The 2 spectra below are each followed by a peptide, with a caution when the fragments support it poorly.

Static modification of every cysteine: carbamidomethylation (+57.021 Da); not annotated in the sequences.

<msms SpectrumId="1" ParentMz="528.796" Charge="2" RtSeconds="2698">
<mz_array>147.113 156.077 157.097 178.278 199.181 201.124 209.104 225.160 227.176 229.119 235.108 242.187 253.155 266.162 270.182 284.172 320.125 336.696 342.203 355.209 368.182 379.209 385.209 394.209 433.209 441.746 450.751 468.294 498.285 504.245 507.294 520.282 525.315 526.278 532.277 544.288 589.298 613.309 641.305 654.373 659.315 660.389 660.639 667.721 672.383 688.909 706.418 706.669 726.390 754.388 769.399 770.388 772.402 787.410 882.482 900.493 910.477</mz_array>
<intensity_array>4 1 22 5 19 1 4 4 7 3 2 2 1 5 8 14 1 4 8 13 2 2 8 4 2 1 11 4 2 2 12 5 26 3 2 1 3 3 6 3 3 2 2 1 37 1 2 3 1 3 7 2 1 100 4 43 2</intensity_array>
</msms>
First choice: (carb)-LIDFGIAHK
Conf.: 0.75
Alternatives: (carb)-IIDFGLAHK (0.10)
Interpreted peaks for the first candidate: y1 (147.113) | b1 (157.097) | int(ID-CO) (201.124) | int(AH) (209.104) | int(ID) (229.119) | a2 (242.187) | y2-H2O (266.162) | b2 (270.182) | y2 (284.172) | int(DFG) (320.125) | y6++ (336.696) | y3 (355.209) | int(GIAH) (379.209) | b3 (385.209) | y7++ (394.209) | int(IDFG) (433.209) | y8-H2O++ (441.746) | y8++ (450.751) | y4 (468.294) | precursor-NH3++ (520.282) | y5 (525.315) | b4 (532.277) | b5 (589.298) | y6 (672.383) | y7-H2O (769.399) | y7-NH3 (770.388) | y7 (787.410) | y8-H2O (882.482) | y8 (900.493) | b8 (910.477)

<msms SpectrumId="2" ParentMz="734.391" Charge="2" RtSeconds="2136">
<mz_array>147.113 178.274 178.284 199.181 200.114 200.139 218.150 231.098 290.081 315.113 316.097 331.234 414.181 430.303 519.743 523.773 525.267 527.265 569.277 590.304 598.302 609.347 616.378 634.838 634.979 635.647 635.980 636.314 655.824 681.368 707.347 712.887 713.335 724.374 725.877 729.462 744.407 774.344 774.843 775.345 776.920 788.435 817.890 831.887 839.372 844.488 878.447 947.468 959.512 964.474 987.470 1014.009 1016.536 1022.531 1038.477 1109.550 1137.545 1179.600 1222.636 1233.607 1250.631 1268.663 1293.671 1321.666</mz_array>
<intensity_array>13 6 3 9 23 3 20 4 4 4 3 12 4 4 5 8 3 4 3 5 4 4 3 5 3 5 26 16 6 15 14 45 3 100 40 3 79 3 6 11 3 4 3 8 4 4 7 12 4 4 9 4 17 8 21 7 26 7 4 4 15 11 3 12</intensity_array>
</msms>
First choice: (carb)-RPGAALDPGCVLAK
Conf.: 0.60
Alternatives: (carb)-RPGAALDPGCVIAK (0.20)
Interpreted peaks for the first candidate: y1 (147.113) | b1 (200.114) | y2-H2O (200.139) | y2 (218.150) | int(PGC) (315.113) | y3 (331.234) | int(PGCV) (414.181) | y4 (430.303) | b10++ (519.743) | int(PGAALD) (525.267) | int(PGCVL) (527.265) | b11++ (569.277) | int(PGCVLA) (598.302) | b6 (609.347) | y13++ (634.838) | b7-NH3 (707.347) | b7 (724.374) | precursor-NH3++ (725.877) | y7 (744.407) | b9 (878.447) | b10 (1038.477) | a11 (1109.550) | b11 (1137.545) | a12 (1222.636) | b12-NH3 (1233.607) | b12 (1250.631) | y13 (1268.663) | a13 (1293.671) | b13 (1321.666)

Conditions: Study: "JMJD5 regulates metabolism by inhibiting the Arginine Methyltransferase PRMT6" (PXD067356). Species in the dataset: Homo sapiens and Mus musculus. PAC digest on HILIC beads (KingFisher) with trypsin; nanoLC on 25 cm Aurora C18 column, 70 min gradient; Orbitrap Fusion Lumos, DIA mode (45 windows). The sample: genotype: JMJD5 wild type. Digest: trypsin. Acquired on Orbitrap Fusion Lumos with HCD.